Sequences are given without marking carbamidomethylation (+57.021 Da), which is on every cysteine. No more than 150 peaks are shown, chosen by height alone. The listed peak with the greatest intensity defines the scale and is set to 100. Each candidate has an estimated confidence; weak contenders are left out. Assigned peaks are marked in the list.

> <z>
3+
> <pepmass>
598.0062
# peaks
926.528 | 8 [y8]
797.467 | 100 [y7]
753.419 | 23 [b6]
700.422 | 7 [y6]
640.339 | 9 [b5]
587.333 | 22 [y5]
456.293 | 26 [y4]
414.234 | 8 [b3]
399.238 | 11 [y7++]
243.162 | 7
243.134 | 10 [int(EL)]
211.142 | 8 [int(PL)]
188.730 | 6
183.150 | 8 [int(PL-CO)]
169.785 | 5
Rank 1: (+43.01)-LKEPELLEPLMPAIR
Probability correct: 0.85
Alternative assignments: another sequence or form (confidence 0.15)
Calculated mass: 1790.9964 Da | Error: +0.2 ppm | Explained intensity: 93% | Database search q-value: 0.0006 | Residues the ladder does not order: L1-E3, P4-E5, P12-R15

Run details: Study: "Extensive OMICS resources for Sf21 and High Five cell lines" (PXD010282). Species in the dataset: Spodoptera frugiperda and Trichoplusia ni. Experimental condition: strain: High Five; material: cells; extract: tryptic peptides, high pH reversed-phase prefractionated; method: MaxQuant Andromeda peak list, HCD FTMS. Protease: trypsin. Fragments with a clear isotope pattern were recalculated as singly charged ions.